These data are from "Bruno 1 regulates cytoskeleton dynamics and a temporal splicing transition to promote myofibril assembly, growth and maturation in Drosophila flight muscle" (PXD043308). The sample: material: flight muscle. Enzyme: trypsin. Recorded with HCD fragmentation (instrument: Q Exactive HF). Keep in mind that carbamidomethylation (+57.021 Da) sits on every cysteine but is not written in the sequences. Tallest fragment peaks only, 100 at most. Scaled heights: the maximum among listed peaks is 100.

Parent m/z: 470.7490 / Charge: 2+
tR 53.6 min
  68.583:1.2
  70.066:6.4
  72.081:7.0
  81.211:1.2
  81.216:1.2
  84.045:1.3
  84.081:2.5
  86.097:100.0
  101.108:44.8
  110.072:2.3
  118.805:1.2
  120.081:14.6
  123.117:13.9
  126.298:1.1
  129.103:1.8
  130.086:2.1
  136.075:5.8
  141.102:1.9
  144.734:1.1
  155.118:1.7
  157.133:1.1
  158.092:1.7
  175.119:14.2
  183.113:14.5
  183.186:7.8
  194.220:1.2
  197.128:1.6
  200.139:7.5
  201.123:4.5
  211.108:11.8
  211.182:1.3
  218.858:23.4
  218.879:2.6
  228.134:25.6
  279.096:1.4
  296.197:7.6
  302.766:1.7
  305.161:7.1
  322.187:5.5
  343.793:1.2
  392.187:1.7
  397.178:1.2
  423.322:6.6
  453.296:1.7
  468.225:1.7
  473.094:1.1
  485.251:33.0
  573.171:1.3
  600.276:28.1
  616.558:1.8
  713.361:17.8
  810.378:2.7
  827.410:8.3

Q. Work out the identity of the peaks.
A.
y1 +R: 175.119
y2 +F: 322.187
y3 +Y: 485.251
y4 +D: 600.276
y5 +I: 713.361
y6 +N: 827.410
b2 +LN: 228.134
y1-NH3: 158.092
y2-NH3: 305.161
y3-NH3: 468.225
y6-NH3: 810.378
b2-NH3: 211.108
a2: 200.139
DY internal: 279.096
Imm-L/I: 86.097
Imm-F: 120.081
Imm-Y: 136.075

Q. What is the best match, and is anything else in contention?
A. LNIDYFR
Match probability: 99%

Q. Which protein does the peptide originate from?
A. RE01453p (Dmel\CG15211, Q9VZ71), residues 39 to 45.

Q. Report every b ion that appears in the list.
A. b2.

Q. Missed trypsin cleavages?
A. Missed cleavages: none.